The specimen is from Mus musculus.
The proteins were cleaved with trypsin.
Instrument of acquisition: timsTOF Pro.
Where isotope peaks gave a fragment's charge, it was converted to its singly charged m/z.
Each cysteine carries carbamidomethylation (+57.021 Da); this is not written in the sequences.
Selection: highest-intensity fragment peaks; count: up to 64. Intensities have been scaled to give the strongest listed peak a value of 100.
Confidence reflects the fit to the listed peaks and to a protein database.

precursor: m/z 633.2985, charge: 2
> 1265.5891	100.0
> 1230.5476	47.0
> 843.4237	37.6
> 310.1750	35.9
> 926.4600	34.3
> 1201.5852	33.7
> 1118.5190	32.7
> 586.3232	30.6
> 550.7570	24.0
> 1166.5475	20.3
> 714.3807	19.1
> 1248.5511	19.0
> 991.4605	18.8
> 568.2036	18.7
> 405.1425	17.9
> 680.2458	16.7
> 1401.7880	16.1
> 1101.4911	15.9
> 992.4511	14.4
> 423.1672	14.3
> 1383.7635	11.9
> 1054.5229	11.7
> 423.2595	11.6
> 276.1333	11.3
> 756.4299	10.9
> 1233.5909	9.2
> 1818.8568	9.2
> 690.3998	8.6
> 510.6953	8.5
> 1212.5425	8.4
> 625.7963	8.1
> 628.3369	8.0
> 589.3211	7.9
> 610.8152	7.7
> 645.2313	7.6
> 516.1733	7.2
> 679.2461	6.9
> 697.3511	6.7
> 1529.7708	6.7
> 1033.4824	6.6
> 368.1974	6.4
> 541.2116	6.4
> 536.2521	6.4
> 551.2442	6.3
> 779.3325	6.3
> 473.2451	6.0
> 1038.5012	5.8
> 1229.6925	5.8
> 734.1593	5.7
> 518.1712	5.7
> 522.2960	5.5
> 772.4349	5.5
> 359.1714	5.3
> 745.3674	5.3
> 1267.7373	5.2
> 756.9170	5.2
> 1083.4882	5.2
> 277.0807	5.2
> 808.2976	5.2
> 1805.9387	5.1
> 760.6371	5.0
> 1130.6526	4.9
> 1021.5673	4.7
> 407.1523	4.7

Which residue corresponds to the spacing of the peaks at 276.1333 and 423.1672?
It works out to 147.0339, which fits methionine (M) with oxidation (residue mass 147.0354).

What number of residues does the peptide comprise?
9 amino acid residues.

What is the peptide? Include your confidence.
1. FQM[+15.9949]EQYIYK [0.99]

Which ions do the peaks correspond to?
276.1333 (b2); 310.1750 (y2); 359.1714 (b3-CH4SO); 405.1425 (internal QM[+15.9949]E); 423.1672 (b3); 423.2595 (y3); 550.7570 (y8-H2O^2); 551.2442 (y8-NH3^2); 568.2036 (internal M[+15.9949]EQY); 586.3232 (y4); 697.3511 (y5-NH3); 714.3807 (y5); 779.3325 (b6-CH4SO); 843.4237 (y6); 926.4600 (y7-CH4SO); 1054.5229 (y8-CH4SO); 1118.5190 (y8); 1265.5891 (parent)

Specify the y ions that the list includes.
y2, y3, y4, y5, y6 and y8.

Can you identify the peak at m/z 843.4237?
The signal at m/z 843.4237 is annotated y6: the last 6 residues (EQYIYK), charge 1+.

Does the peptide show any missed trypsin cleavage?
Missed sites: 0.